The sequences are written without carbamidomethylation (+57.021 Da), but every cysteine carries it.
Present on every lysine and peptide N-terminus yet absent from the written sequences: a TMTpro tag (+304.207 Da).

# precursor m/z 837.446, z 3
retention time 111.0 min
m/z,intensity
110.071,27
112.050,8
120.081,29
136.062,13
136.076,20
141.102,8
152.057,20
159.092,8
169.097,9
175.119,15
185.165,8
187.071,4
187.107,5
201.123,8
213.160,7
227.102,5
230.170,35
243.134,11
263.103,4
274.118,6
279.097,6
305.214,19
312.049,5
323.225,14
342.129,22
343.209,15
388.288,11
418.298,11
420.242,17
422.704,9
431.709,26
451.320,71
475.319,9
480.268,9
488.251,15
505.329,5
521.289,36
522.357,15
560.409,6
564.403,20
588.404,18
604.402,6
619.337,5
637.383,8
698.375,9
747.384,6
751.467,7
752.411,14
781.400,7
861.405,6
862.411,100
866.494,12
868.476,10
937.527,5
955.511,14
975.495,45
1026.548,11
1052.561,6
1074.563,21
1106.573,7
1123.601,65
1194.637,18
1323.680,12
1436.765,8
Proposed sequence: DTPEDIVLEAPASGLAFHPAR - very strong, 99%
Monoisotopic mass: 2509.3137 Da
Bond coverage: 16 of 20
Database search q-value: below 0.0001
Organism: Homo sapiens
Precursor neutral mass: 2509.316 Da
Marked peaks: imm(H) (110.07); imm(F) (120.08); int AP-CO (141.10); int AP (169.10); y1 (175.12); int IV-CO (185.17); int IV (213.16); int PE (227.10); int LE (243.13); whole tag (305.21); int PED (342.13); y3 (343.21); b1 (420.24); y4 (480.27); b2 (521.29); y6 (698.38); b4 (747.38); b5 (862.41); y8 (868.48); y9 (955.51); b6 (975.50); y10 (1026.55); b7 (1074.56); y11-NH3 (1106.57); y11 (1123.60); y12 (1194.64); y13 (1323.68); y14 (1436.77)

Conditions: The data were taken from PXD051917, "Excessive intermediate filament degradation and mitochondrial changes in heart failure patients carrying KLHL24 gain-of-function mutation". Organism(s): Homo sapiens. Digested with trypsin. Fragmentation by HCD; spectra measured on Orbitrap Exploris 480.